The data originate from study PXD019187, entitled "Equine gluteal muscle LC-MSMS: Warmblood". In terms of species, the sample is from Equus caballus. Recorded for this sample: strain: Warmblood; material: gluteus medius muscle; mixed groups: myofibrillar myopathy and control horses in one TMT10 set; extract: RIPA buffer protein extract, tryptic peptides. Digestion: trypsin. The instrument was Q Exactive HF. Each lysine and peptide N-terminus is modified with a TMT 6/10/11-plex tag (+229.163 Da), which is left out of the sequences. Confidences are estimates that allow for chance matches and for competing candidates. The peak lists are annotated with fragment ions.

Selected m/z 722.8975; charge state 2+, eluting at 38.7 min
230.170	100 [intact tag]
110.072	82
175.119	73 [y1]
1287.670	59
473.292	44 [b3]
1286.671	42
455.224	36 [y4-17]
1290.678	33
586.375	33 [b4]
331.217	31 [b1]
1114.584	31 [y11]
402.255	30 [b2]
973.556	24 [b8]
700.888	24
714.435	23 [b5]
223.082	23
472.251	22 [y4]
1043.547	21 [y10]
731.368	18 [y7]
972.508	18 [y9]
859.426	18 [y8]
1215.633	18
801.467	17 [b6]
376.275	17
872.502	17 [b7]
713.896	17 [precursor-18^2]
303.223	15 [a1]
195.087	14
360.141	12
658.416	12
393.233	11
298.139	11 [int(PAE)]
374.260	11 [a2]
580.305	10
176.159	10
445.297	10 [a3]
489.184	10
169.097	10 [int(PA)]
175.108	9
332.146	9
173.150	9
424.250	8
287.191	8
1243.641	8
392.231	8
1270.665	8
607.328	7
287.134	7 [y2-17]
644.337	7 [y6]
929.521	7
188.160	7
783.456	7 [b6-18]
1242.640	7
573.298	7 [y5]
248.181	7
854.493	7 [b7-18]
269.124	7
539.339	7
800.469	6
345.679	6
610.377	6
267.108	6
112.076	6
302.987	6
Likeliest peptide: TAALQSATPAER
ID confidence: 99%
PTMs: only the fixed ones
Precursor mass error: -5.5 ppm
Backbone bonds with an ion: 9 of 11
Measured neutral mass: 1443.780 Da
Order not fixed by the main ion series: P9-E11